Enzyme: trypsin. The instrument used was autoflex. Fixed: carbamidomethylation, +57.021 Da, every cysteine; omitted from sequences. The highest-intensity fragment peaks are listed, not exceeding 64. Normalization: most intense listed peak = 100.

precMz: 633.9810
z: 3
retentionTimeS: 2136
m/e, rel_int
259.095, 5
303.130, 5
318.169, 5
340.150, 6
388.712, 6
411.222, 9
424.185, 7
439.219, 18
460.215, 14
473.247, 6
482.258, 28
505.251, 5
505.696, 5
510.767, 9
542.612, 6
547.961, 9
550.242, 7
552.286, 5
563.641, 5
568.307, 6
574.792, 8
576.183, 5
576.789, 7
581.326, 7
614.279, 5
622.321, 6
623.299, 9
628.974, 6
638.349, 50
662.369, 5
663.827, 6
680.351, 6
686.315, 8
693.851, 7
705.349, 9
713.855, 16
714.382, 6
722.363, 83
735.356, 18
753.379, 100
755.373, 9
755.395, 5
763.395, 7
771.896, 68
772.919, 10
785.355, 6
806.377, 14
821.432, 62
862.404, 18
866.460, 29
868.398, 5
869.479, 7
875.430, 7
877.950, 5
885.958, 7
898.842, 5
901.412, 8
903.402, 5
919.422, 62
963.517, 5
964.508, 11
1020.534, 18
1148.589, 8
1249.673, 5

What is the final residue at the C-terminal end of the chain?
Lysine, i.e. K.

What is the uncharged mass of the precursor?
First m/z − 1.00728, then × 3: 1898.921 Da.

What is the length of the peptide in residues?
It contains 18 residues.

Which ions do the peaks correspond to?
581.326: y(5); 638.349: y(6) +G; 753.379: y(7) +D; 866.460: y(8) +L; 963.517: y(9) +P; 482.258: y(9)²⁺; 1020.534: y(10) +G; 510.767: y(10)²⁺; 1148.589: y(11) +Q; 574.792: y(11)²⁺; 693.851: y(13)²⁺ +HT; 722.363: y(14)²⁺ +G; 771.896: y(15)²⁺ +V; 821.432: y(16)²⁺ +V; 885.958: y(17)²⁺ +E; 259.095: b(2) +EE; 735.356: y(7)-H2O; 473.247: y(9)-H2O²⁺; 713.855: y(14)-NH3²⁺; 763.395: y(15)-NH3²⁺; 340.150: b(3)-H2O; 439.219: b(4)-H2O; 862.404: b(8)-H2O; 919.422: b(9)-H2O; 460.215: b(9)-H2O²⁺

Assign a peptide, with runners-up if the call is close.
1) EEVVGHTQGPLDGSLYAK: high